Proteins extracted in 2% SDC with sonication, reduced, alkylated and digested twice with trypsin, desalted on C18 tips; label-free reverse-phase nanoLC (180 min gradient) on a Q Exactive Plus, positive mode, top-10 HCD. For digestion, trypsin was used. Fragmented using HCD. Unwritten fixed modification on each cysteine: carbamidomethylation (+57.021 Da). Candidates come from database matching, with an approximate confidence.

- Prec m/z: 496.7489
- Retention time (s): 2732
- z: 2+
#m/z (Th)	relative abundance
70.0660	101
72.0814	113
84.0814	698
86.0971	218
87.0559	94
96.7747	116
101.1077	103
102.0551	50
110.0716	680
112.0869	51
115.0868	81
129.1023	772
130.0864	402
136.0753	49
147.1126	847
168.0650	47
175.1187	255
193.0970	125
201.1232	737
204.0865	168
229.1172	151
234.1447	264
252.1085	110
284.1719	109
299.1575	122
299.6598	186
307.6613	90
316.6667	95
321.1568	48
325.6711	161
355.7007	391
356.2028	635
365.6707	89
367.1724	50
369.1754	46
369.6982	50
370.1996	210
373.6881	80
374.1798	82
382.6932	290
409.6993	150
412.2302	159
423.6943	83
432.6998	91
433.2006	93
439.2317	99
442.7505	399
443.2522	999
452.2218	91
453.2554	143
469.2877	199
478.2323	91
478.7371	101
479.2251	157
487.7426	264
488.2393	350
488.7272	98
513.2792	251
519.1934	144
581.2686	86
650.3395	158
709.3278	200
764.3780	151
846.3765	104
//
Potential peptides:
1. DLNHTGAHK (99%)
Formula: C41H65N15O14; Monoisotopic mass: 991.4835 Da; Error: -0.3 ppm; Explained intensity: 56%; Bonds covered: 7 of 8; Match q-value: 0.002; Measured neutral mass: 991.483 Da
Fragment ions: immonium K-NH3 = 84.08, immonium L/I = 86.10, immonium N = 87.06, immonium K = 101.11, immonium H = 110.07, y(1)-H2O = 129.10, y(1)-NH3 = 130.09, y(1) = 147.11, a(2) = 201.12, b(2) = 229.12, internal NH = 252.11, y(2) = 284.17, y(6)-H2O²⁺ = 316.67, y(6)²⁺ = 325.67, internal HTGA = 367.17, y(7)-H2O²⁺ = 373.69, y(7)-NH3²⁺ = 374.18, y(7)²⁺ = 382.69, y(4) = 412.23, b(8)²⁺ = 423.69, y(8)²⁺ = 439.23, prec-H2O²⁺ = 487.74, prec-NH3²⁺ = 488.24, y(5) = 513.28, b(5) = 581.27, y(6) = 650.34, b(7) = 709.33, y(7) = 764.38, b(8) = 846.38